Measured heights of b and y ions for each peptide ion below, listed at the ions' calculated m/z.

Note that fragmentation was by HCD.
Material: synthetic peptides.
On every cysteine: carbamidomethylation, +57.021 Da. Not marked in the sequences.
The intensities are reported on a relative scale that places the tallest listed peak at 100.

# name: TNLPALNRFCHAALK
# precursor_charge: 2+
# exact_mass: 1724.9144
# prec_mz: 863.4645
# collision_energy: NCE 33
# mass/charge	I(rel)	label
147.113	19	y1
216.098	100	b2
260.197	9	y2
329.182	14	b3
331.234	16	y3
662.833	24	b11++
698.351	41	b12++
699.377	51	y12++
733.870	56	b13++
755.919	10	y13++
846.429	19	y7
1397.747	35	y12

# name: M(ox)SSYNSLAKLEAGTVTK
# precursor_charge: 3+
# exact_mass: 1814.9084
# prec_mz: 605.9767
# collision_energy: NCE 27
# mass/charge	I(rel)	label
147.113	12	y1
235.075	42	b2
248.160	21	y2
288.671	1	y6++
322.107	6	b3
347.229	5	y3
409.735	4	y8++
448.277	2	y4
473.782	18	y9++
485.170	1	b4
499.734	1	b9++
505.298	16	y5
509.301	21	y10++
556.276	2	b10++
565.843	15	y11++
576.335	36	y6
599.213	2	b5
609.359	33	y12++
620.798	3	b11++
656.316	1	b12++
666.380	56	y13++
686.245	3	b6
705.378	35	y7
735.351	2	b14++
747.912	51	y14++
791.428	100	y15++
799.329	2	b7
818.462	30	y8
834.944	63	y16++
870.366	3	b8
946.557	10	y9
998.461	1	b9
1017.594	11	y10
1130.678	2	y11
1217.710	2	y12
1331.753	1	y13

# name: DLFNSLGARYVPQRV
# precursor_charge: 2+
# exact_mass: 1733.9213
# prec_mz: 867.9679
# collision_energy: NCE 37
# mass/charge	I(rel)	label
229.118	57	b2
274.187	11	y2
376.187	22	b3
402.246	4	y3
487.756	3	b9++
490.230	10	b4
494.788	4	y8++
499.299	77	y4
523.299	4	y9++
569.288	2	b10++
577.262	14	b5
579.841	8	y10++
598.367	15	y5
623.357	7	y11++
680.378	6	y12++
753.912	7	y13++
761.430	71	y6
809.428	31	b14++
810.454	100	y14++
974.505	14	b9
1045.590	3	y9
1137.569	11	b10
1236.637	31	b11
1461.749	8	b13

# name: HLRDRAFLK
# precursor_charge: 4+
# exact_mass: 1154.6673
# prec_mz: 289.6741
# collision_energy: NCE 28
# mass/charge	I(rel)	label
147.113	43	y1
204.129	9	b3++
226.798	52	b5+++
250.477	61	b6+++
250.482	61	y6+++
251.150	23	b2
260.197	20	y2
261.643	16	b4++
299.500	84	b7+++
302.515	6	y7+++
337.195	12	b8+++
339.693	92	b5++
340.210	39	y8+++
375.212	90	b6++
375.219	90	y6++
407.251	5	b3
407.265	5	y3
448.746	100	b7++
522.278	11	b4

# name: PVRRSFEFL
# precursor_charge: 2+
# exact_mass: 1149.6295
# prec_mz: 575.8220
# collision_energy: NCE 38
# mass/charge	I(rel)	label
132.102	33	y1
197.128	15	b2
255.169	10	b4++
279.170	42	y2
298.685	12	b5++
353.230	10	b3
372.219	13	b6++
436.741	100	b7++
477.761	6	y7++
510.275	17	b8++
527.296	12	y8++
743.431	5	b6
798.414	15	y6
872.474	4	b7

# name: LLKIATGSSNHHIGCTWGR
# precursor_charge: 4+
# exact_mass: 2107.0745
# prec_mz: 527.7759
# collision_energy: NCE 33
# mass/charge	I(rel)	label
175.119	20	y1
227.175	25	b2
232.140	26	y2
260.137	5	y4++
340.153	5	y5++
355.270	14	b3
418.220	46	y3
425.205	3	y7++
442.204	6	y11+++
468.354	16	b4
471.214	19	y12+++
490.221	14	y13+++
493.735	33	y8++
519.267	50	y4
523.904	18	y14+++
539.392	12	b5
547.583	7	y15+++
562.264	43	y9++
585.278	6	y16+++
619.286	15	y10++
627.976	60	y17+++
630.346	16	b12++
662.802	33	y11++
665.671	17	y18+++
679.298	22	y5
697.461	5	b7
706.318	25	y12++
734.829	76	y13++
736.320	100	y6
785.352	48	y14++
820.871	90	y15++
849.404	51	y7
877.413	50	y16++
986.463	25	y8
1123.521	4	y9

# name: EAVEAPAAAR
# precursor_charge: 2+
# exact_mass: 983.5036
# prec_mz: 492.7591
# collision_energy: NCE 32
# mass/charge	I(rel)	label
175.119	6	y1
201.087	32	b2
243.145	16	y5++
246.156	2	y2
278.664	3	y6++
300.155	13	b3
317.193	3	y3
388.230	5	y4
392.719	1	y8++
429.198	2	b4
485.283	100	y5
500.235	1	b5
556.320	57	y6
685.363	63	y7
784.431	17	y8
855.468	1	y9

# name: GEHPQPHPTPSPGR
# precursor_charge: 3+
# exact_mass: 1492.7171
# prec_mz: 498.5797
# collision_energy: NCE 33
# mass/charge	I(rel)	label
175.119	5	y1
187.071	4	b2
257.143	15	y5++
307.666	2	y6++
324.130	35	b3
329.193	7	y3
356.193	14	y7++
392.180	12	b7++
416.225	5	y4
424.722	6	y8++
440.707	2	b8++
473.249	19	y9++
491.230	10	b9++
513.278	100	y5
537.278	3	y10++
549.242	14	b5
585.804	42	y11++
614.326	12	y6
646.294	5	b6
654.334	2	y12++
711.378	62	y7
783.353	30	b7
848.437	3	y8
945.490	16	y9